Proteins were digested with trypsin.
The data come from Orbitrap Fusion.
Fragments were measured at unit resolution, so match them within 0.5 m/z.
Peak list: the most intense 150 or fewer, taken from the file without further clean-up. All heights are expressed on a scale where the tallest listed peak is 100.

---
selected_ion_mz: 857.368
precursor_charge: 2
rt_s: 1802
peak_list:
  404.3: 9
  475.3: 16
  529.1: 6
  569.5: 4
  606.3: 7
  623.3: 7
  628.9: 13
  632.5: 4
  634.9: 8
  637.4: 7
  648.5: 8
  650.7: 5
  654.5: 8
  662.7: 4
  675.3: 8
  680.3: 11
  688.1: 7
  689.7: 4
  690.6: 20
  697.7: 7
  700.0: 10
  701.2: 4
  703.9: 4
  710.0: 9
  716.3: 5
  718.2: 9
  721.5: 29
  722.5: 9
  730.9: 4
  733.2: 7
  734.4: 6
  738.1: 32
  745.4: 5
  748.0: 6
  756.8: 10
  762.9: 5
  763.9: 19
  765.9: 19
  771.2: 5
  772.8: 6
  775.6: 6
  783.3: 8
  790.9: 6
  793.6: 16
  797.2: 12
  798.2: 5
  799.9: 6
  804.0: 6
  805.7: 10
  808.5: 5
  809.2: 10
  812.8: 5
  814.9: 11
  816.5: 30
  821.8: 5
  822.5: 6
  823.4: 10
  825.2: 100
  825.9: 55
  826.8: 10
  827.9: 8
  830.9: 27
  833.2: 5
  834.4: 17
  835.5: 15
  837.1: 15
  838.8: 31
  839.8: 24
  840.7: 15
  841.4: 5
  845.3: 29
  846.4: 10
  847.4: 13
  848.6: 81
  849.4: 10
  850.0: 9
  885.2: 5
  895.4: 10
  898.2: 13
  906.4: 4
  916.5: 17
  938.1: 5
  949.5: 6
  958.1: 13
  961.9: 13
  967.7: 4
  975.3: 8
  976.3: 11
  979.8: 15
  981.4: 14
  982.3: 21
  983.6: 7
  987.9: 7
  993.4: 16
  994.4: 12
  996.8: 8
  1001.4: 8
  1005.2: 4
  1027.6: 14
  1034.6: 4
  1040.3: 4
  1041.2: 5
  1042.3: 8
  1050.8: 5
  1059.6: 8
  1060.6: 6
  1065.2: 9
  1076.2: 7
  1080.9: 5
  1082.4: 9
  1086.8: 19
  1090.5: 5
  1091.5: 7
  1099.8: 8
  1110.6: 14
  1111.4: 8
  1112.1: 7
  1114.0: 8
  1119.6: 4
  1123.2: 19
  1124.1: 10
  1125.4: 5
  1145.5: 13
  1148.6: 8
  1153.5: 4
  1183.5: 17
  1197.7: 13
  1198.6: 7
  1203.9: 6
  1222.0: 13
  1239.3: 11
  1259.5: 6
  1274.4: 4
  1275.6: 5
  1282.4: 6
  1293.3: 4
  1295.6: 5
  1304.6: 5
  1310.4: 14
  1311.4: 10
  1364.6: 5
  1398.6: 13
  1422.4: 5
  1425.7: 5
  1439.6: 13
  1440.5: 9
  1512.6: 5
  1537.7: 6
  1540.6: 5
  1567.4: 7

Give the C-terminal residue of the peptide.
That is lysine (K).

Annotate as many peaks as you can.
precursor-H2O++: 848.6
y(6)+: 721.5
y(7)+: 834.4
y(4)+: 475.3
b(9)+: 993.4
y(9)+: 1110.6
y(8)+: 981.4
b(12)+: 1310.4
b(13)+: 1439.6
y(10)+: 1197.7
y(12)+: 1398.6
b(9)+ M+1: 994.4
y(12)++: 700.0
b(12)+ M+1: 1311.4
y(3)+: 404.3
b(13)+ M+1: 1440.5
y(6)+ M+1: 722.5
y(9)+ M+1: 1111.4
b(10)-NH3+: 1091.5
b(7)+: 733.2
y(5)+: 606.3
y(10)+ M+1: 1198.6
b(10)-H2O+: 1090.5
b(7)-NH3+: 716.3

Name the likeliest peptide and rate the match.
DAENSSEFIDMAEQK
Match confidence: very strong, 99%
Alternative assignments: n/a

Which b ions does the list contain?
b7, b9, b12 and b13.

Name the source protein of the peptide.
Ppx/GppA phosphatase family protein (PTZ04_21125, A0ABT5UUX9), residues 96 to 110 (shared; other genes: 1).